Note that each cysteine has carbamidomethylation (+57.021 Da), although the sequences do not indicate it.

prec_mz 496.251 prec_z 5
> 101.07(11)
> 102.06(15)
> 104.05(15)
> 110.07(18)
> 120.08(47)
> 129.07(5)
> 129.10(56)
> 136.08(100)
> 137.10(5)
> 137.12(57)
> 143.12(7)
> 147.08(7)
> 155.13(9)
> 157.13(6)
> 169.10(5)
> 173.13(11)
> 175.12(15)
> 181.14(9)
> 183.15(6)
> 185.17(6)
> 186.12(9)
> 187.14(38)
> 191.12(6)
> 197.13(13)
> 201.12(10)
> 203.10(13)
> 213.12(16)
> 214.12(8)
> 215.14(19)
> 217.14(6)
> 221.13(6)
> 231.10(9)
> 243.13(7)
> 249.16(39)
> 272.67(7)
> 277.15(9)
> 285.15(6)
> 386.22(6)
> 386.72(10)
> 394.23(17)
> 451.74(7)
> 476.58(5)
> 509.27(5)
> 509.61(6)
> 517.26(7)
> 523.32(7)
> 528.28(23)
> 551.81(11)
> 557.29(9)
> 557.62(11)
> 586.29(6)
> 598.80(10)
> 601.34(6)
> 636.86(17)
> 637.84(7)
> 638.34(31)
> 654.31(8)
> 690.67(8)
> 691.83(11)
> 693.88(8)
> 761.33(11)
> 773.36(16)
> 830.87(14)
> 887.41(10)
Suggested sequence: IYLEGKIDYGEYMDKN[+0.9840]NVRR (80%); alternatively IYLEGKIDYGEYMDKNN[+0.9840]VRR (20%)
The peaks do not settle the modification site.
Species: Homo sapiens
Fragment annotation, assuming the first:
* 102.06 = immonium E
* 104.05 = immonium M
* 136.08 = immonium Y
* 175.12 = y1
* 249.16 = a2
* 272.67 = y4^2
* 277.15 = b2
* 394.23 = y6^2
* 451.74 = y7^2
* 517.26 = y8^2
* 598.80 = y9^2
* 654.31 = y10-H2O^2
* 691.83 = y11^2
* 773.36 = y12^2
* 830.87 = y13^2
* 887.41 = y14^2

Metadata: The analysed material came from Homo sapiens. Protease used: trypsin. Fragmentation mode: HCD.